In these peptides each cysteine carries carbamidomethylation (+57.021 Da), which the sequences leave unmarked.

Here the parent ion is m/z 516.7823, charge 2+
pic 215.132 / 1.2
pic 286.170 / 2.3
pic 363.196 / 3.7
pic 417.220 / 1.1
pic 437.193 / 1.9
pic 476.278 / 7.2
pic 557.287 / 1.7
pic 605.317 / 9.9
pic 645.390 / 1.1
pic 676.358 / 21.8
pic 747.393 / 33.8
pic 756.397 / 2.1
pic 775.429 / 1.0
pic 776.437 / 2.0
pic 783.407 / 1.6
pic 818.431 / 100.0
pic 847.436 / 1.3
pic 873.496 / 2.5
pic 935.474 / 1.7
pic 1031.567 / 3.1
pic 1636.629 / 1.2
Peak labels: 363.196 y3 | 476.278 y4 | 605.317 y5 | 676.358 y6 | 747.393 y7 | 818.431 y8 | 286.170 b3 | 557.287 b6
Putative IDs:
1. TIAAAEITSR - high, 99%
Modifications: none
Chemical formula: C43H77N13O16
Calculated monoisotopic mass: 1031.5611 Da
Precursor error: -10.7 ppm
Intensity explained: 89%
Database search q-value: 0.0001
Source protein: AB hydrolase-1 domain-containing protein (PDIGIT_LOCUS12465, A0A9W4UQU6)
Observed mass: 1031.550 Da
Stretches of unproven order: T1-I2, T8-R10

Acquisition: The analysed material came from Periconia digitata. Proteins were subjected to digestion with trypsin. Mass spectrometer: timsTOF Pro.